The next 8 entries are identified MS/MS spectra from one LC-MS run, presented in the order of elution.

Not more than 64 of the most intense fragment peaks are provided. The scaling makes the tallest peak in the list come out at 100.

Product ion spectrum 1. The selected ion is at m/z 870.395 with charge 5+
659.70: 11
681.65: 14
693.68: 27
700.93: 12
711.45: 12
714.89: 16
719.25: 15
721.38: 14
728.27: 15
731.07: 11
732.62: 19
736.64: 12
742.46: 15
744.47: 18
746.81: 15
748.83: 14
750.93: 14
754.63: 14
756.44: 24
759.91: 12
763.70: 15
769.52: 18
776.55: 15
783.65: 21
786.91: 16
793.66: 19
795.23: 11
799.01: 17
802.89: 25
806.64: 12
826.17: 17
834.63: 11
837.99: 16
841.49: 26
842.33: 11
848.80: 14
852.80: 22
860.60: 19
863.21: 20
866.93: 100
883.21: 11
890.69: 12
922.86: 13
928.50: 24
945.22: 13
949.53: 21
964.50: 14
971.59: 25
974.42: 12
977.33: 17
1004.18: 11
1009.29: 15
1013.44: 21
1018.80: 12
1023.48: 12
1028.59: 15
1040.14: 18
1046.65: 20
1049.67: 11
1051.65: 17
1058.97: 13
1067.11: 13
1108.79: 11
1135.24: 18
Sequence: SGPGQQHHQSQQQHHSSQQHHSSLSQQHQQQQQGSGGEK (strong)
Cleavages seen: 2 of 38; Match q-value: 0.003; Taxon: Pogona vitticeps; Order not fixed by the main ion series: S1-Q19, H21-K39
Fragment matches:
866.93: precursor-H2O^5
1040.14: y19++
1067.11: b19++
1108.79: y20++

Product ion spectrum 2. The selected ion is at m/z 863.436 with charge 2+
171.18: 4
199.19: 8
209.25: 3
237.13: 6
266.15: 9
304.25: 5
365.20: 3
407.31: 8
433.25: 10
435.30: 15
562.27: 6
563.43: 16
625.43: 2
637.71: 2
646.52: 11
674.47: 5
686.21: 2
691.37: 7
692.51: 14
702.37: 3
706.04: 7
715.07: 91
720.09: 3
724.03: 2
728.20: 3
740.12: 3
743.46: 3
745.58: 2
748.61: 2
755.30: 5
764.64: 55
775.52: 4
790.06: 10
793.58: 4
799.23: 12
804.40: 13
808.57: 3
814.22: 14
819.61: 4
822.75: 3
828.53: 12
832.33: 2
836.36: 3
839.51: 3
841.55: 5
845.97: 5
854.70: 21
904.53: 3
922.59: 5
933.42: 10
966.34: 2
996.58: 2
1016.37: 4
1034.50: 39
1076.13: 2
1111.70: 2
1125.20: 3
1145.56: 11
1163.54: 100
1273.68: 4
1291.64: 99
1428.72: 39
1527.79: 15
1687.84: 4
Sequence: VVVHKETELEEERE (very strong)
Cleavages seen: 13 of 13; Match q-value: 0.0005; Taxon: Pogona vitticeps; Order not fixed by the main ion series: none
Fragment matches:
1163.54: y9
1291.64: y10
715.07: y11++
764.64: y12++
1428.72: y11
1034.50: y8
854.70: precursor-H2O++
563.43: b5
435.30: b4
1527.79: y12
814.22: y13++
692.51: b6
804.40: y6
646.52: y10++
1145.56: y9-H2O
933.42: y7
433.25: y3
790.06: b13++
407.31: a4
199.19: b2
691.37: y5
562.27: y4
922.59: b8
674.47: b6-H2O
304.25: y2
171.18: a2
1273.68: y10-H2O
793.58: b7
775.52: b7-H2O
904.53: b8-H2O

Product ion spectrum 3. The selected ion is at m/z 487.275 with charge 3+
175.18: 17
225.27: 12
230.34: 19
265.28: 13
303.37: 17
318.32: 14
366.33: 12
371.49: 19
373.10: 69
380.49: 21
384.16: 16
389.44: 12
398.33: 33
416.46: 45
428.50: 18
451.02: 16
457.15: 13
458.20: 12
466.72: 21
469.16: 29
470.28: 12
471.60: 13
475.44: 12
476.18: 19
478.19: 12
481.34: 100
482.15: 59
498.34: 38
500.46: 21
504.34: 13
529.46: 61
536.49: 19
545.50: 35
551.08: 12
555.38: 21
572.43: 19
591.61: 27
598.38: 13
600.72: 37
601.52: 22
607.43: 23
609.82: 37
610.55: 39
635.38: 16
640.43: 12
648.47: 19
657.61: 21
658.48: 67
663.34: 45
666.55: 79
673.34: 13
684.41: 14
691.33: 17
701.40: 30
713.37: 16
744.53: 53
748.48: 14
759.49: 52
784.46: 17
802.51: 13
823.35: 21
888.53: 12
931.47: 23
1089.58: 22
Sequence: KLESNETELLKR (very strong)
Cleavages seen: 10 of 11; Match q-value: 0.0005; Taxon: Pogona vitticeps; Order not fixed by the main ion series: S4-N5
Fragment matches:
481.34: precursor-H2O+++
666.55: y11++
658.48: y5
529.46: y4
759.49: y6
416.46: y3
609.82: y10++
545.50: y9++
398.33: y3-H2O
701.40: b6
931.47: b8
1089.58: y9
380.49: y6++
572.43: b5
175.18: y1
303.37: y2
784.46: b7-H2O
802.51: b7
265.28: y4++
640.43: y5-H2O
888.53: y7

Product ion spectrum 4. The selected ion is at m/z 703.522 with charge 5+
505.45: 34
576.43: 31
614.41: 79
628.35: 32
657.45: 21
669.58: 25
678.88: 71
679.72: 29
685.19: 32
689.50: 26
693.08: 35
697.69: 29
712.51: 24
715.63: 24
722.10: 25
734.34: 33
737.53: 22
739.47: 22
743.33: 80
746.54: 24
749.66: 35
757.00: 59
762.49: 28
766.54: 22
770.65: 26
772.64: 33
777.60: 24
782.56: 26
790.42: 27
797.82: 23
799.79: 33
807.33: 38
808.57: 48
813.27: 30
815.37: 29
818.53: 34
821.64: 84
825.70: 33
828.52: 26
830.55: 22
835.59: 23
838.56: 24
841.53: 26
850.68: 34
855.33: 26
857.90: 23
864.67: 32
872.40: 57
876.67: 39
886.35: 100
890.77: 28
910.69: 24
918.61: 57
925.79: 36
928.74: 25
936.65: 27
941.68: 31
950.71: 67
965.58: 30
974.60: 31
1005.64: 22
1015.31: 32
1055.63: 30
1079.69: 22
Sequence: VTSFRDLVHAQEEEEEEEEGQRFYAGGSER (strong)
Cleavages seen: 11 of 29; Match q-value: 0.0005; Taxon: Pogona vitticeps; Order not fixed by the main ion series: V1-V8, A10-E13, E19-F23, G26-R30
Fragment matches:
886.35: y8 or b15++
821.64: b14++
950.71: b16++
757.00: b13++
872.40: y15++
918.61: b8
505.45: y5
1015.31: b17++
576.43: y6
1055.63: b9
689.50: b6-NH3
1079.69: b18++
739.47: y7

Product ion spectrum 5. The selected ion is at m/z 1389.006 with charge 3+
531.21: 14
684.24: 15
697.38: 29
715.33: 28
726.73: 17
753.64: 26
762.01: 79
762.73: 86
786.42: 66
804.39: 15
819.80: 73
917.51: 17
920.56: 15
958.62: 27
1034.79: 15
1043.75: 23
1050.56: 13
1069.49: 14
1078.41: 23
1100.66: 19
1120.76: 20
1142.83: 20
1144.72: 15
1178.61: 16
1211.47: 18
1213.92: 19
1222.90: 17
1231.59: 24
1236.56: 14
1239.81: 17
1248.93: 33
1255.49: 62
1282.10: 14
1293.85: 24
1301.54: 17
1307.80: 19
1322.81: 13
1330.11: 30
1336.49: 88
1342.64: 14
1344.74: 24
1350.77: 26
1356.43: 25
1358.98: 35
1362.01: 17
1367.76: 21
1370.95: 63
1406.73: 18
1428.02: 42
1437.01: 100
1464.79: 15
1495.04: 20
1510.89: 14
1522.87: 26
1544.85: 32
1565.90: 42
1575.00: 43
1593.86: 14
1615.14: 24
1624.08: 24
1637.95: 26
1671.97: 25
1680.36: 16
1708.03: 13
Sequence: M(ox)AEDEVAALVVDNGSGM(ox)C(cam)KAGFAGDDAPRAVFPSIVGRPR (strong)
Cleavages seen: 8 of 39; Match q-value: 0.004; Taxon: Pogona vitticeps; Order not fixed by the main ion series: M1-V11, D12-M17, C18-G21, F22-A23, G24-D25, P28-S34, I35-R40
Fragment matches:
819.80: y15++
1255.49: b25-H2O++
697.38: y6
1522.87: y14
1637.95: y15
1231.59: a12
1142.83: y22++ or b22++
1222.90: y23++
726.73: y13++
1178.61: b23++
1144.72: b11
1069.49: b21++

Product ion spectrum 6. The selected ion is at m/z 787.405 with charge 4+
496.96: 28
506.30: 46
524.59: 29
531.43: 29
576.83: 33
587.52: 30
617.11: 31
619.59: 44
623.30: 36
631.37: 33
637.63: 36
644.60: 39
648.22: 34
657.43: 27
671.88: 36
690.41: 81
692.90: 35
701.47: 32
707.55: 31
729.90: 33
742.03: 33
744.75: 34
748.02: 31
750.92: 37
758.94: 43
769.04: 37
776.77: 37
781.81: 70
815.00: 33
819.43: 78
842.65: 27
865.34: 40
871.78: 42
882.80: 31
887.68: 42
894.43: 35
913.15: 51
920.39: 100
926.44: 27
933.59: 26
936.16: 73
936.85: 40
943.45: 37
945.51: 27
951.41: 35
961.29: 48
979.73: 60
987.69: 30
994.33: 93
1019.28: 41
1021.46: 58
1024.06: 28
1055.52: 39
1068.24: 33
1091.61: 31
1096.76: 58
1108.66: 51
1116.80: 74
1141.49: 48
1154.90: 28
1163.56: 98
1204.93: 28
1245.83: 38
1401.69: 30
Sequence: AVEEKAC(cam)NC(cam)LLLKVNQIGSVTEAIQAC(cam)K (very strong)
Cleavages seen: 8 of 27; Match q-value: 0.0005; Taxon: Pogona vitticeps; Order not fixed by the main ion series: A1-L12, K13-V14, N15-Q16, G18-V20, A23-I24, Q25-K28
Fragment matches:
920.39: y8
1163.56: y11
690.41: y6
819.43: y7
936.16: b16++
506.30: y4
815.00: b14++
701.47: b12++
1401.69: b12

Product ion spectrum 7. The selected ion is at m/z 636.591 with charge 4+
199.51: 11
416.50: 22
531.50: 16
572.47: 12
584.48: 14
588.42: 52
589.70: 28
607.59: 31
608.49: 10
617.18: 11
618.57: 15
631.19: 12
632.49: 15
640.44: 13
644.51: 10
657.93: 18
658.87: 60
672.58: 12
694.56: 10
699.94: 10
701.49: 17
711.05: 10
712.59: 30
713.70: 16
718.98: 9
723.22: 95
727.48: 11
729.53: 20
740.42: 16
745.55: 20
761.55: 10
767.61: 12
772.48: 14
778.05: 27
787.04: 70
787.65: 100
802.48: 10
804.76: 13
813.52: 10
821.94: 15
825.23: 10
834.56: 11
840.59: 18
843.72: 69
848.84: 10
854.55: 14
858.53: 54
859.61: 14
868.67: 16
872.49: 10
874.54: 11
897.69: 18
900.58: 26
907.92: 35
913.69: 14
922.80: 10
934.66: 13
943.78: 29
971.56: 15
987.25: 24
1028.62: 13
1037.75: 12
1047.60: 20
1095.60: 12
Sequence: ILGADTSAELEETGRVLSIGDGIAR (very strong)
Cleavages seen: 15 of 24; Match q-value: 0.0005; Taxon: Pogona vitticeps; Order not fixed by the main ion series: I1-D5, L17-S18, G22-R25
Fragment matches:
787.04: y15++
843.72: y16++
858.53: b9
588.42: y6
907.92: y17++
607.59: y12++
943.78: y18++
987.25: y19++
416.50: y4
729.53: b8
840.59: b9-H2O
657.93: y13++
701.49: y7
531.50: y5
632.49: precursor-H2O++++
821.94: b16++
971.56: b10
859.61: b9 isotope
772.48: b15++
640.44: b7-H2O
1037.75: y20++
694.56: b14++

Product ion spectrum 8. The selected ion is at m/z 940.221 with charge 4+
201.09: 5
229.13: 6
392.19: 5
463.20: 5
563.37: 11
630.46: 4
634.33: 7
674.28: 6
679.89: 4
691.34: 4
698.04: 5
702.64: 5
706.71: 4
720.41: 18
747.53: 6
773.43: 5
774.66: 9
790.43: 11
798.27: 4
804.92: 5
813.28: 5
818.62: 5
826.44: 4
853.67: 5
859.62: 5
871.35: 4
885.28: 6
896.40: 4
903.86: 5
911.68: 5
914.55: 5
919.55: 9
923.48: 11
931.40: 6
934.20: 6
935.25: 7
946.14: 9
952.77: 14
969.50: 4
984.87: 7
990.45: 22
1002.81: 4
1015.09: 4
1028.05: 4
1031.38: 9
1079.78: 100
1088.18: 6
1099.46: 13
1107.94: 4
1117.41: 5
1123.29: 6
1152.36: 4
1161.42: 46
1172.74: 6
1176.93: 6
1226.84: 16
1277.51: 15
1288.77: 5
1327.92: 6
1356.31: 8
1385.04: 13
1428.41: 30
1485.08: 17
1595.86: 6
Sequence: DLYANNVLSGGTTMYPGIADRMQKEITALAPSTMK (very strong)
Cleavages seen: 20 of 34; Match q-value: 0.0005; Order not fixed by the main ion series: D1-L2, A19-I26, T27-A28, P31-K35
Fragment matches:
1079.78: y20++
1161.42: y21++
1428.41: y27++
990.45: b9 or y28+++
720.41: y20+++
1485.08: y28++
1226.84: y22++
1277.51: y23++
952.77: y27+++
1385.04: y26++
1099.46: y31+++
563.37: y5
923.48: y26+++
790.43: b7
919.55: y9
946.14: y17++
1031.38: y19++
774.66: y21+++
1356.31: y25++
634.33: y6
1327.92: y24++
674.28: b6-NH3
229.13: b2
747.53: y7
392.19: b3
773.43: b7-NH3
463.20: b4
201.09: a2
691.34: b6
1002.81: y18++

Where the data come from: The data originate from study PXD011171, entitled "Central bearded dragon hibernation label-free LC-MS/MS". This sample is of Pogona vitticeps origin. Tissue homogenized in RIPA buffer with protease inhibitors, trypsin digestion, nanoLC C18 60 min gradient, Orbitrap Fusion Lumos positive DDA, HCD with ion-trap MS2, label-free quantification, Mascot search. Proteolysis: trypsin. Measurements were performed with Orbitrap Fusion Lumos as the instrument. Fragment masses are of low resolution, good to about 0.5 m/z.